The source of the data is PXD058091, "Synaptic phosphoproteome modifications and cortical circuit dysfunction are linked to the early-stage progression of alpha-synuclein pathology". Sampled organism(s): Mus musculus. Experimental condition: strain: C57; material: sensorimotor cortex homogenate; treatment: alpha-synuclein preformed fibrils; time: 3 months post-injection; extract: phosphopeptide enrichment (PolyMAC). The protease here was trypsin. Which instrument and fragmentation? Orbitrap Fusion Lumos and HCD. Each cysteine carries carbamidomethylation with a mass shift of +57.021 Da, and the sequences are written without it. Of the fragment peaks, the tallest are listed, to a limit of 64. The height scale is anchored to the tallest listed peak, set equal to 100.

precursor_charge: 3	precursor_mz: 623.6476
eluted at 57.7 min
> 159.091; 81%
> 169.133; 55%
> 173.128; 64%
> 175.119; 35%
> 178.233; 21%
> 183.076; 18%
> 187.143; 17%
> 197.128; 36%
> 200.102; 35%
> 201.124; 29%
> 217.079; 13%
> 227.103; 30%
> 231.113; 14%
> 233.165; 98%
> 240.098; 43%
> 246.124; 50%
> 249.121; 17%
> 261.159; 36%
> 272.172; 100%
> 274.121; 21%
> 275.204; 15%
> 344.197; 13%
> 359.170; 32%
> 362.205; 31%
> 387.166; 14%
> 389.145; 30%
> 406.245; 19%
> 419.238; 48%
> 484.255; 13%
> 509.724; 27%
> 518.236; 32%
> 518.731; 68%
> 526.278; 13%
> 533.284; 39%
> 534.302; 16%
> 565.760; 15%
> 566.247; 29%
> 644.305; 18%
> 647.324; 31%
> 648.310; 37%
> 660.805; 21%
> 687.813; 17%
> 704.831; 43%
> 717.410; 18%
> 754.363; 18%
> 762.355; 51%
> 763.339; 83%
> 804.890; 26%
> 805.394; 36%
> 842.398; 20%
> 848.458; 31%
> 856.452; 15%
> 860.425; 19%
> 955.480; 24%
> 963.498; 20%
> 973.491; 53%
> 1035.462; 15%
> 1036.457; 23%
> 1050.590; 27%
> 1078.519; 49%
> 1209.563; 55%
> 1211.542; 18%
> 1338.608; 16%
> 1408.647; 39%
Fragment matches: 275.204 -> y2 +KK, 406.245 -> y3 +M, 534.302 -> y4 +Q, 848.458 -> y7 +NSI, 963.498 -> y8 +D, 1078.519 -> y9 +D, 1209.563 -> y10 +M, 1408.647 -> y12 +AQ, 704.831 -> y12++, 754.363 -> y13++ +V, 804.890 -> y14++ +T, 261.159 -> b2 +IF, 362.205 -> b3 +T, 717.410 -> y6-NH3, 660.805 -> y11-NH3++, 344.197 -> b3-H2O, 233.165 -> a2, 805.394 -> y14++ iso1
Best candidate: IFTVAQMDDNSIQMKK, probability 99%
PTMs: none
Molecular formula: C80H133N21O26S2
Precursor mass error: +2.0 ppm
Explained intensity: 28%
Bond coverage: 10 of 15
Precursor neutral mass: 1867.921 Da